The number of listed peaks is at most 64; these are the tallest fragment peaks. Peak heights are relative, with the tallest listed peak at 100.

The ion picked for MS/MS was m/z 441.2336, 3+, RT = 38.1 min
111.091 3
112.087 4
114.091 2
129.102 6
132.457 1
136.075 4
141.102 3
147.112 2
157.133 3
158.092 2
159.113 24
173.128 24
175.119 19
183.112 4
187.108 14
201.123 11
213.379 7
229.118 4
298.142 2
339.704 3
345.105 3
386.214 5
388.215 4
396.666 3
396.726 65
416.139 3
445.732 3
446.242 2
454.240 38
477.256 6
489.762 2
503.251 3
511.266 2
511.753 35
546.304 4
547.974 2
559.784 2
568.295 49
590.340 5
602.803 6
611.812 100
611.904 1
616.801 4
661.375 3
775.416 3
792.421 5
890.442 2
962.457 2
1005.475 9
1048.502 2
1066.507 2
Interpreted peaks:
* 112.087 = imm R-17
* 136.075 = imm Y
* 158.092 = y1-17
* 159.113 = a2
* 173.128 = SI-28 internal
* 175.119 = y1
* 183.112 = SI-18 internal
* 187.108 = b2
* 201.123 = SI internal
* 229.118 = ID internal
* 339.704 = y5^2
* 345.105 = DDN internal
* 388.215 = y6-17^2
* 396.726 = y6^2
* 416.139 = DDNA internal
* 445.732 = y7-17^2
* 454.240 = y7^2
* 477.256 = y3-17
* 511.753 = y8^2
* 559.784 = y9-17^2
* 568.295 = y9^2
* 590.340 = y4-17
* 602.803 = y10-18^2
* 611.812 = y10^2
* 661.375 = y5-17
* 775.416 = y6-17
* 890.442 = y7-17
* 1005.475 = y8-17
Match: VSIDDNALYRR (prob. 0.99)
Modifications: none | Molecular formula: C56H92N18O19 | Calculated mass: 1320.6786 Da | Error: +0.3 ppm | Bonds covered: 7 of 10 | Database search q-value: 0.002 | Observed mass: 1320.679 Da | Stretches of unproven order: A7-R10

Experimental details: This sample is of Maribacter sp. MAR_2009_72 origin. Conditions of this sample: strain: MAR_2009_72 (DSM 29384); material: cells; medium: HaHa_100V with 0.3 g/L casamino acids; treatment: galactose; dose: 2 g/L; time: harvest at OD600 0.25. Enzymatic digestion was performed using trypsin. Instrument: Q Exactive HF (fragmentation by HCD).